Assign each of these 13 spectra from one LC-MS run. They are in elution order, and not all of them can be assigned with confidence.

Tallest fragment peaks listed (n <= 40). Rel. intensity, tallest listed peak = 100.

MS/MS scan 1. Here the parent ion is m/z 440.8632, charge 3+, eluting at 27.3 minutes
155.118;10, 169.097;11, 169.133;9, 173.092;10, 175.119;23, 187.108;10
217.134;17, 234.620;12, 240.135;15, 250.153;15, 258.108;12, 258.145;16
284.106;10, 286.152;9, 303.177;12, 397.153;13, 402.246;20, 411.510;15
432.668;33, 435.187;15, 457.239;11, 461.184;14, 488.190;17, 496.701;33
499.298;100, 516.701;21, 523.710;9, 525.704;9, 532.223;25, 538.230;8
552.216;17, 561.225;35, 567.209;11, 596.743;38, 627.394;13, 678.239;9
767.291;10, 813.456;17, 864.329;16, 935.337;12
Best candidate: KAEGAPAEAEAPAA with a calcium ion in place of two protons (+37.947 Da) (unlocalised) (40%); or something unlisted (60%)
Fragment ions:
155.118;10 <?>, 169.097;11 <?>, 169.133;9 <?>, 173.092;10 <?>, 175.119;23 <?>, 187.108;10 <?>
217.134;17 <?>, 234.620;12 <?>, 240.135;15 <y3-H2O>, 250.153;15 <?>, 258.108;12 <int AEG>, 258.145;16 <y3>
284.106;10 <?>, 286.152;9 <?>, 303.177;12 <?>, 397.153;13 <?>, 402.246;20 <?>, 411.510;15 <?>
432.668;33 <?>, 435.187;15 <p-NH3+++>, 457.239;11 <b5>, 461.184;14 <?>, 488.190;17 <b10-NH3++>, 496.701;33 <b10++>
499.298;100 <?>, 516.701;21 <?>, 523.710;9 <b11-NH3++>, 525.704;9 <?>, 532.223;25 <b11++>, 538.230;8 <?>
552.216;17 <?>, 561.225;35 <?>, 567.209;11 <y6>, 596.743;38 <?>, 627.394;13 <?>, 678.239;9 <y7-H2O>
767.291;10 <y8>, 813.456;17 <?>, 864.329;16 <y9>, 935.337;12 <?>

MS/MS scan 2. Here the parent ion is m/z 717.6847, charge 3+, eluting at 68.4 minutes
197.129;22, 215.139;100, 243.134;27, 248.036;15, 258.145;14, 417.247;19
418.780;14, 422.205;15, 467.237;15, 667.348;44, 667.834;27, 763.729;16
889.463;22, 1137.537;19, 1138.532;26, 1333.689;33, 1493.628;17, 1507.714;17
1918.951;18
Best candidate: ELASGLSC(+57.02)PVGFKN(+0.98)GTDGNVK (80%); or something unlisted (20%)
Fragment ions:
197.129;22 <int PV>, 215.139;100 <a2>, 243.134;27 <b2>, 248.036;15 <?>, 258.145;14 <int SGL>, 417.247;19 <y4>
418.780;14 <?>, 422.205;15 <?>, 467.237;15 <y9++>, 667.348;44 <y13++>, 667.834;27 <?>, 763.729;16 <?>
889.463;22 <?>, 1137.537;19 <y11>, 1138.532;26 <y11 M+1>, 1333.689;33 <y13>, 1493.628;17 <?>, 1507.714;17 <?>
1918.951;18 <?>

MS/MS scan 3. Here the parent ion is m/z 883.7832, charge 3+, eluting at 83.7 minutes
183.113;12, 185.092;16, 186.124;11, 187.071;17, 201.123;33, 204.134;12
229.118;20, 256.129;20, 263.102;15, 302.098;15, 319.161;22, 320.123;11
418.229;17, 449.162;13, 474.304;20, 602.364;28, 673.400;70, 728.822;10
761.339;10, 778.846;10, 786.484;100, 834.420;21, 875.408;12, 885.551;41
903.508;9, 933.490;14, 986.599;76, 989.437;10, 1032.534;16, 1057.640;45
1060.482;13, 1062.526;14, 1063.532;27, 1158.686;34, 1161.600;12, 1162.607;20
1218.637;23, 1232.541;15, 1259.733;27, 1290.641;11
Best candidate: EVASK(+57.02)TSDNAGDGTTTATVLAQSIVR (65%); or something unlisted (35%)
Fragment ions:
183.113;12 <?>, 185.092;16 <?>, 186.124;11 <?>, 187.071;17 <?>, 201.123;33 <a2>, 204.134;12 <?>
229.118;20 <b2>, 256.129;20 <?>, 263.102;15 <?>, 302.098;15 <?>, 319.161;22 <?>, 320.123;11 <?>
418.229;17 <?>, 449.162;13 <?>, 474.304;20 <y4>, 602.364;28 <y5>, 673.400;70 <y6>, 728.822;10 <?>
761.339;10 <?>, 778.846;10 <?>, 786.484;100 <y7>, 834.420;21 <?>, 875.408;12 <b8>, 885.551;41 <y8>
903.508;9 <?>, 933.490;14 <?>, 986.599;76 <y9>, 989.437;10 <?>, 1032.534;16 <?>, 1057.640;45 <y10>
1060.482;13 <b10>, 1062.526;14 <?>, 1063.532;27 <?>, 1158.686;34 <y11>, 1161.600;12 <?>, 1162.607;20 <?>
1218.637;23 <?>, 1232.541;15 <b12>, 1259.733;27 <y12>, 1290.641;11 <?>

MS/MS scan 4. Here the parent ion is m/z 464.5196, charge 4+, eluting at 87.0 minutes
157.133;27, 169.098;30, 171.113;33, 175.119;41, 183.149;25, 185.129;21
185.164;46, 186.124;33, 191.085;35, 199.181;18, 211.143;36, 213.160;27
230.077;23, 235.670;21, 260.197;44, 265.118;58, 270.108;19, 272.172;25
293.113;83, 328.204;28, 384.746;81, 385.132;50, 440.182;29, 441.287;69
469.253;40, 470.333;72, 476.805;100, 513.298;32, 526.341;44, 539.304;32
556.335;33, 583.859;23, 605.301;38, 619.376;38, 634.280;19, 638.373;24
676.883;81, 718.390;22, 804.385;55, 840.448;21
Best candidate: VAFK(+57.02)DADVALLVGARPR (80%); or (+57.02)-VAFKDADVALLVGARPR (5%); or something unlisted (15%)
The fragments leave the site open.
Fragment ions for the leading candidate:
157.133;27 <int AL-CO>, 169.098;30 <?>, 171.113;33 <b2>, 175.119;41 <y1>, 183.149;25 <?>, 185.129;21 <int AL>
185.164;46 <int LV-CO>, 186.124;33 <?>, 191.085;35 <?>, 199.181;18 <?>, 211.143;36 <?>, 213.160;27 <int LV>
230.077;23 <?>, 235.670;21 <?>, 260.197;44 <?>, 265.118;58 <?>, 270.108;19 <?>, 272.172;25 <y2>
293.113;83 <?>, 328.204;28 <y6++>, 384.746;81 <y7++>, 385.132;50 <?>, 440.182;29 <?>, 441.287;69 <y8++>
469.253;40 <?>, 470.333;72 <?>, 476.805;100 <y9++>, 513.298;32 <y14+++>, 526.341;44 <y10++>, 539.304;32 <y5-NH3>
556.335;33 <y5>, 583.859;23 <y11++>, 605.301;38 <?>, 619.376;38 <y12++>, 634.280;19 <?>, 638.373;24 <y6-NH3>
676.883;81 <y13++>, 718.390;22 <?>, 804.385;55 <b7>, 840.448;21 <?>

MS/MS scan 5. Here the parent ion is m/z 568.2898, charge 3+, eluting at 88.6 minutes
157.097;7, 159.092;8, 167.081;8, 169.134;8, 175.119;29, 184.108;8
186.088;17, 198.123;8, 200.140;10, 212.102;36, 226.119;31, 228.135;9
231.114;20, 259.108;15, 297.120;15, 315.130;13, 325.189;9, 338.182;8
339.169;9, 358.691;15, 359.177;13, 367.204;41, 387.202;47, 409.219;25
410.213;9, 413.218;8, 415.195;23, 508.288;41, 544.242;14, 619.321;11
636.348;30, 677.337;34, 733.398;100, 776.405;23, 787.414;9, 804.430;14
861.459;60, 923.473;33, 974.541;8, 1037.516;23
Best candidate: (-18.01)-EFGVEANIGAPQVAYR (70%); or something unlisted (30%)
Fragment ions:
157.097;7 <int GV>, 159.092;8 <?>, 167.081;8 <?>, 169.134;8 <?>, 175.119;29 <y1>, 184.108;8 <?>
186.088;17 <int AN>, 198.123;8 <int PQ-CO>, 200.140;10 <int NI-CO>, 212.102;36 <?>, 226.119;31 <int PQ>, 228.135;9 <int NI>
231.114;20 <a2>, 259.108;15 <b2>, 297.120;15 <int EAN-H2O>, 315.130;13 <int EAN>, 325.189;9 <int PQV>, 338.182;8 <y2>
339.169;9 <?>, 358.691;15 <y6-NH3++>, 359.177;13 <?>, 367.204;41 <y6++>, 387.202;47 <a4>, 409.219;25 <y3>
410.213;9 <?>, 413.218;8 <?>, 415.195;23 <b4>, 508.288;41 <y4>, 544.242;14 <b5>, 619.321;11 <y5-NH3>
636.348;30 <y5>, 677.337;34 <?>, 733.398;100 <y6>, 776.405;23 <?>, 787.414;9 <y7-NH3>, 804.430;14 <y7>
861.459;60 <y8>, 923.473;33 <?>, 974.541;8 <y9>, 1037.516;23 <?>

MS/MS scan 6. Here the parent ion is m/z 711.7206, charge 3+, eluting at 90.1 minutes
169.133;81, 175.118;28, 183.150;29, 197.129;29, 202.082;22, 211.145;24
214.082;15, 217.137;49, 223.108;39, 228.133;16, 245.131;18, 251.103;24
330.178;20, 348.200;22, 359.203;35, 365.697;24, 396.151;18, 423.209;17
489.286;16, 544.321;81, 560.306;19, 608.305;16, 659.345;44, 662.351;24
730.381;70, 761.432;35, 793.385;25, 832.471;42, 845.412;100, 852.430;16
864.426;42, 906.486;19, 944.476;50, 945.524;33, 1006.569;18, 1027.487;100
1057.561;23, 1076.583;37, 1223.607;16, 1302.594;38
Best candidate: LMPLHISNVALVDAN(+0.98)GKPSR (99%)
Molecular formula: C93H157N27O28S
Matched intensity: 54%
Fragment ions:
169.133;81 <?>, 175.118;28 <y1>, 183.150;29 <int PL-CO>, 197.129;29 <?>, 202.082;22 <int SN>, 211.145;24 <int PL>
214.082;15 <?>, 217.137;49 <a2>, 223.108;39 <?>, 228.133;16 <?>, 245.131;18 <b2>, 251.103;24 <?>
330.178;20 <y6++>, 348.200;22 <int PLH>, 359.203;35 <y3>, 365.697;24 <y7++>, 396.151;18 <?>, 423.209;17 <y8++>
489.286;16 <?>, 544.321;81 <y5>, 560.306;19 <?>, 608.305;16 <?>, 659.345;44 <y6>, 662.351;24 <y13-H2O++>
730.381;70 <y7>, 761.432;35 <?>, 793.385;25 <?>, 832.471;42 <?>, 845.412;100 <y8>, 852.430;16 <?>
864.426;42 <?>, 906.486;19 <b8>, 944.476;50 <y9>, 945.524;33 <?>, 1006.569;18 <?>, 1027.487;100 <?>
1057.561;23 <y10>, 1076.583;37 <b10>, 1223.607;16 <?>, 1302.594;38 <?>

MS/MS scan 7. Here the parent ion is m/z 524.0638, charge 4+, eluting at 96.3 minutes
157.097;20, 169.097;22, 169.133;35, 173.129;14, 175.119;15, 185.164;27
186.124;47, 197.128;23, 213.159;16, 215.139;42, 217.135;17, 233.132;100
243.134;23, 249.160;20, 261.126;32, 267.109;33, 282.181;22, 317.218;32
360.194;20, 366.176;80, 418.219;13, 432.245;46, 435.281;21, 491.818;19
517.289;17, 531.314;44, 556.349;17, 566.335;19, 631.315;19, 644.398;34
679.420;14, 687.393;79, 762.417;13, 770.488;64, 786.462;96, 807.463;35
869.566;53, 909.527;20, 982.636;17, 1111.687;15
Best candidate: GVIK(+57.02)VGEEIEIVGIRPTVK (35%); or something unlisted (65%)
Fragment ions:
157.097;20 <b2>, 169.097;22 <?>, 169.133;35 <?>, 173.129;14 <?>, 175.119;15 <?>, 185.164;27 <?>
186.124;47 <?>, 197.128;23 <?>, 213.159;16 <?>, 215.139;42 <?>, 217.135;17 <?>, 233.132;100 <?>
243.134;23 <?>, 249.160;20 <?>, 261.126;32 <?>, 267.109;33 <?>, 282.181;22 <?>, 317.218;32 <?>
360.194;20 <?>, 366.176;80 <?>, 418.219;13 <?>, 432.245;46 <?>, 435.281;21 <y8++>, 491.818;19 <y9++>
517.289;17 <?>, 531.314;44 <?>, 556.349;17 <y10++>, 566.335;19 <?>, 631.315;19 <?>, 644.398;34 <?>
679.420;14 <y18+++>, 687.393;79 <?>, 762.417;13 <?>, 770.488;64 <y7>, 786.462;96 <?>, 807.463;35 <?>
869.566;53 <y8>, 909.527;20 <?>, 982.636;17 <y9>, 1111.687;15 <y10>

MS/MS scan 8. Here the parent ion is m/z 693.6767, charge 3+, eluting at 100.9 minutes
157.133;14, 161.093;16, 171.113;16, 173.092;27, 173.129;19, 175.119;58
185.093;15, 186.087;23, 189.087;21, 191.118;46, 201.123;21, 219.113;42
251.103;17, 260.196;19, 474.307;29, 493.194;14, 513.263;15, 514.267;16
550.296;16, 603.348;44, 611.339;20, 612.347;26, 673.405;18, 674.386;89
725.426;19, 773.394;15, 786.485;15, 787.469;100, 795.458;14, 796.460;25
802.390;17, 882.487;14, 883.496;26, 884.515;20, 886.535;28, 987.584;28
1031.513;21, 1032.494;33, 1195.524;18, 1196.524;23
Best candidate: TSDNAGDGTTTATVLAQ(+0.98)SIVR (90%)
Molecular formula: C84H143N25O36
Matched intensity: 39%
Fragment ions:
157.133;14 <?>, 161.093;16 <a2>, 171.113;16 <?>, 173.092;27 <?>, 173.129;19 <?>, 175.119;58 <y1>
185.093;15 <?>, 186.087;23 <?>, 189.087;21 <b2>, 191.118;46 <?>, 201.123;21 <?>, 219.113;42 <?>
251.103;17 <?>, 260.196;19 <?>, 474.307;29 <y4>, 493.194;14 <?>, 513.263;15 <?>, 514.267;16 <?>
550.296;16 <?>, 603.348;44 <y5>, 611.339;20 <?>, 612.347;26 <?>, 673.405;18 <?>, 674.386;89 <y6>
725.426;19 <?>, 773.394;15 <?>, 786.485;15 <?>, 787.469;100 <y7>, 795.458;14 <?>, 796.460;25 <?>
802.390;17 <?>, 882.487;14 <?>, 883.496;26 <?>, 884.515;20 <?>, 886.535;28 <y8>, 987.584;28 <y9>
1031.513;21 <?>, 1032.494;33 <?>, 1195.524;18 <?>, 1196.524;23 <?>

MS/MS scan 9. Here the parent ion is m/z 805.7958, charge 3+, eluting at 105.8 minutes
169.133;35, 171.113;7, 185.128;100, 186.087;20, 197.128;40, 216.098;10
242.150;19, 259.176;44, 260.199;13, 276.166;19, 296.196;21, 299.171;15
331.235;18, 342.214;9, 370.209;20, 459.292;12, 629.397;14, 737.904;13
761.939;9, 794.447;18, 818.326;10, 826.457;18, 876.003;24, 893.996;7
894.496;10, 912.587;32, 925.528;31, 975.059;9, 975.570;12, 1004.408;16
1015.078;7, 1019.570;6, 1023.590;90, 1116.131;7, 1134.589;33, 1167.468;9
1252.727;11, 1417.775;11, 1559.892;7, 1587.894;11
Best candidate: ALGQPVVVENRPGAN(+0.98)GLIGIQALK (90%)
Molecular formula: C107H183N31O32
Matched intensity: 73%
Fragment ions:
169.133;35 <int PV-CO>, 171.113;7 <int LG>, 185.128;100 <b2>, 186.087;20 <int GQ>, 197.128;40 <int PV>, 216.098;10 <?>
242.150;19 <b3>, 259.176;44 <?>, 260.199;13 <y2>, 276.166;19 <?>, 296.196;21 <int PVV>, 299.171;15 <int LGQ>
331.235;18 <y3>, 342.214;9 <a4>, 370.209;20 <b4>, 459.292;12 <y4>, 629.397;14 <y6>, 737.904;13 <?>
761.939;9 <y15++>, 794.447;18 <?>, 818.326;10 <?>, 826.457;18 <y16++>, 876.003;24 <y17++>, 893.996;7 <b18++>
894.496;10 <b18++ M+1>, 912.587;32 <y9>, 925.528;31 <y18++>, 975.059;9 <y19++>, 975.570;12 <?>, 1004.408;16 <?>
1015.078;7 <y20-NH3++>, 1019.570;6 <?>, 1023.590;90 <y20++>, 1116.131;7 <y22++>, 1134.589;33 <?>, 1167.468;9 <?>
1252.727;11 <y13>, 1417.775;11 <?>, 1559.892;7 <?>, 1587.894;11 <?>

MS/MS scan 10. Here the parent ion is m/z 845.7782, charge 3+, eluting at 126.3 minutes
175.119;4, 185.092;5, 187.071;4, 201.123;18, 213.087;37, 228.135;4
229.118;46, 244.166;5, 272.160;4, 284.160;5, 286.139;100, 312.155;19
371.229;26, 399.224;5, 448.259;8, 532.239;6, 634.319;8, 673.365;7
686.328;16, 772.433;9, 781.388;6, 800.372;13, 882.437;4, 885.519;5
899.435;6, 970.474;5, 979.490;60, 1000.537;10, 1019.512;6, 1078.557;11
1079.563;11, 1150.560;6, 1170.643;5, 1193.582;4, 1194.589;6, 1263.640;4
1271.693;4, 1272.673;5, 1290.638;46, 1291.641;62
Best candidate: VQVEHPVTEMITGIDIVQEQIR isolated at M+1 (90%)
Molecular formula: C110H184N30O36S
Matched intensity: 10%
Fragment ions:
175.119;4 <y1>, 185.092;5 <?>, 187.071;4 <?>, 201.123;18 <?>, 213.087;37 <?>, 228.135;4 <b2>
229.118;46 <?>, 244.166;5 <?>, 272.160;4 <?>, 284.160;5 <?>, 286.139;100 <?>, 312.155;19 <?>
371.229;26 <?>, 399.224;5 <?>, 448.259;8 <?>, 532.239;6 <?>, 634.319;8 <?>, 673.365;7 <y5>
686.328;16 <?>, 772.433;9 <y6>, 781.388;6 <?>, 800.372;13 <?>, 882.437;4 <?>, 885.519;5 <y7>
899.435;6 <?>, 970.474;5 <?>, 979.490;60 <?>, 1000.537;10 <y8>, 1019.512;6 <b9>, 1078.557;11 <?>
1079.563;11 <?>, 1150.560;6 <b10>, 1170.643;5 <y10>, 1193.582;4 <?>, 1194.589;6 <?>, 1263.640;4 <b11>
1271.693;4 <y11>, 1272.673;5 <?>, 1290.638;46 <?>, 1291.641;62 <?>

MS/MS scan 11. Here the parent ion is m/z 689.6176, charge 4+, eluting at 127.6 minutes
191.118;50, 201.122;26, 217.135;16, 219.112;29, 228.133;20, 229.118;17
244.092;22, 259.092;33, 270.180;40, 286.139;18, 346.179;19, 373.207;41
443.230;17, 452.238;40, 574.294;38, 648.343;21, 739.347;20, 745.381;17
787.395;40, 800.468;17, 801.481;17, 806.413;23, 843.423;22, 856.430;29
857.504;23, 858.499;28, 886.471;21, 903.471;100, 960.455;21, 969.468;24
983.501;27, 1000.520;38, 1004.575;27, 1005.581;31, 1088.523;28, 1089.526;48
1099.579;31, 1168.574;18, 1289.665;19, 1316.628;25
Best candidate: GVLVNSGEAVGVIAAQSIGEPGTQLTMR isolated at M+1 (90%)
Molecular formula: C117H200N34O40S
Matched intensity: 35%
Fragment ions:
191.118;50 <?>, 201.122;26 <?>, 217.135;16 <?>, 219.112;29 <?>, 228.133;20 <int AVG>, 229.118;17 <?>
244.092;22 <?>, 259.092;33 <?>, 270.180;40 <b3>, 286.139;18 <?>, 346.179;19 <int LTM>, 373.207;41 <?>
443.230;17 <y8-H2O++>, 452.238;40 <y8++>, 574.294;38 <?>, 648.343;21 <y5>, 739.347;20 <?>, 745.381;17 <?>
787.395;40 <?>, 800.468;17 <?>, 801.481;17 <?>, 806.413;23 <y7>, 843.423;22 <?>, 856.430;29 <?>
857.504;23 <?>, 858.499;28 <?>, 886.471;21 <y17++>, 903.471;100 <y8>, 960.455;21 <?>, 969.468;24 <?>
983.501;27 <b11>, 1000.520;38 <?>, 1004.575;27 <?>, 1005.581;31 <?>, 1088.523;28 <?>, 1089.526;48 <y10>
1099.579;31 <?>, 1168.574;18 <?>, 1289.665;19 <y12>, 1316.628;25 <?>

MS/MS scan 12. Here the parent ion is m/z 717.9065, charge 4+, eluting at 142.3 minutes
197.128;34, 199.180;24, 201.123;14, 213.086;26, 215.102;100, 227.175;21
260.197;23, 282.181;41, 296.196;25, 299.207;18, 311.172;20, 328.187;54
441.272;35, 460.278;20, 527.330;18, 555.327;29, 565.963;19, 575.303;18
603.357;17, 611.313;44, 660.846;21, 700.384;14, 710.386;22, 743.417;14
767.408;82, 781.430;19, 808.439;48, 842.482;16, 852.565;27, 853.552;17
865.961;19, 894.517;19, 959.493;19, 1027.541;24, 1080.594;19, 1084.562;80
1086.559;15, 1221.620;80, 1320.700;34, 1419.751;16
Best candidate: DVILLK(+57.02)LVGMNPVVVHGGGPQIDEALK (70%); or something unlisted (30%)
Fragment ions:
197.128;34 <int PV>, 199.180;24 <int IL-CO>, 201.123;14 <?>, 213.086;26 <?>, 215.102;100 <b2>, 227.175;21 <int IL>
260.197;23 <y2>, 282.181;41 <?>, 296.196;25 <int PVV>, 299.207;18 <int LK(+57.02)>, 311.172;20 <int NPV>, 328.187;54 <b3>
441.272;35 <b4>, 460.278;20 <y4>, 527.330;18 <?>, 555.327;29 <?>, 565.963;19 <?>, 575.303;18 <y5>
603.357;17 <?>, 611.313;44 <y12++>, 660.846;21 <y13++>, 700.384;14 <?>, 710.386;22 <y14++>, 743.417;14 <?>
767.408;82 <?>, 781.430;19 <?>, 808.439;48 <y16++>, 842.482;16 <?>, 852.565;27 <b7>, 853.552;17 <?>
865.961;19 <?>, 894.517;19 <?>, 959.493;19 <y19++>, 1027.541;24 <y10>, 1080.594;19 <?>, 1084.562;80 <y11>
1086.559;15 <?>, 1221.620;80 <y12>, 1320.700;34 <y13>, 1419.751;16 <y14>

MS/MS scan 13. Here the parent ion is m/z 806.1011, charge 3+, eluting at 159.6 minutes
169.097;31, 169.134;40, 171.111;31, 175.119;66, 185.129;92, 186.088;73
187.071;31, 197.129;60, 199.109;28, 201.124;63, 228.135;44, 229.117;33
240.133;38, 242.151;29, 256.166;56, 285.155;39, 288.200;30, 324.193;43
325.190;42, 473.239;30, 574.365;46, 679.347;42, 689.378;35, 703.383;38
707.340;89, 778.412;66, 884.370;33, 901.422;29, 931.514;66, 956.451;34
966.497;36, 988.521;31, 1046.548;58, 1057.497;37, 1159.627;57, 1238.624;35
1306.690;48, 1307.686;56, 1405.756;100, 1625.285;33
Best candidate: AIANVEQNGIVFLDEIDKIASR isolated at M+1 (90%)
Molecular formula: C106H175N29O35
Matched intensity: 39%
Fragment ions:
169.097;31 <?>, 169.134;40 <?>, 171.111;31 <?>, 175.119;66 <y1>, 185.129;92 <b2>, 186.088;73 <?>
187.071;31 <?>, 197.129;60 <?>, 199.109;28 <?>, 201.124;63 <?>, 228.135;44 <?>, 229.117;33 <?>
240.133;38 <?>, 242.151;29 <?>, 256.166;56 <b3>, 285.155;39 <int ANV>, 288.200;30 <?>, 324.193;43 <?>
325.190;42 <?>, 473.239;30 <?>, 574.365;46 <y5>, 679.347;42 <?>, 689.378;35 <?>, 703.383;38 <y12++>
707.340;89 <?>, 778.412;66 <?>, 884.370;33 <?>, 901.422;29 <?>, 931.514;66 <y8>, 956.451;34 <?>
966.497;36 <?>, 988.521;31 <?>, 1046.548;58 <y9>, 1057.497;37 <?>, 1159.627;57 <y10>, 1238.624;35 <?>
1306.690;48 <y11>, 1307.686;56 <y11 M+1>, 1405.756;100 <y12>, 1625.285;33 <?>

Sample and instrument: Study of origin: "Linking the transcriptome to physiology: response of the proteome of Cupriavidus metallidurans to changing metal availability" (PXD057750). The sample is from Cupriavidus metallidurans CH34. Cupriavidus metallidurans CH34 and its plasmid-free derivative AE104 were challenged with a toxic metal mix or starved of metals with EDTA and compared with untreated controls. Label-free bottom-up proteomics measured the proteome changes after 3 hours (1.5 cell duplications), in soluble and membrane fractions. The sample: medium: Tris-buffered mineral salt medium with sodium gluconate. Digestion protease: trypsin. Instrument used: Orbitrap Exploris 480. Fragmentation used: HCD.